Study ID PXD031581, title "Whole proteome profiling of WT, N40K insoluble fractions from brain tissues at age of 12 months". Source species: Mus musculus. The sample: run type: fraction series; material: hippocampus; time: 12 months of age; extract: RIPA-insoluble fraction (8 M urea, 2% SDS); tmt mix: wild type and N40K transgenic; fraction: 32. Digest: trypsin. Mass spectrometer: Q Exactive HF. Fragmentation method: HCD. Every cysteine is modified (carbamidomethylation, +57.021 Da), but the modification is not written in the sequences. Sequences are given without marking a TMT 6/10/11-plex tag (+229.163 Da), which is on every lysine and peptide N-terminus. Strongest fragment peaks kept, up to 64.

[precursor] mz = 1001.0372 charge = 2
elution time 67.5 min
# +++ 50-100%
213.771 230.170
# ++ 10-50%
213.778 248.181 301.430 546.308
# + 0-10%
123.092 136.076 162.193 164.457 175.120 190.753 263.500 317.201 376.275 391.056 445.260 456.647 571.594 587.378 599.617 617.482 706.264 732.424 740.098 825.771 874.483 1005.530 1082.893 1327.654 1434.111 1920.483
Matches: {"SQTLSQMTVM(ox)LCK": "leaning", "SQTLSQM(ox)TVMLCK": "doubtful"}
From protein: Protein FAM114A2 (Fam114a2, Q8VE88)
Interpreted peaks for the first candidate: 376.28 y1, 317.20 b1, 445.26 b2, 546.31 b3, 874.48 b6, 1005.53 b7, 732.42 y4-CH4SO, 230.17 cleaved tag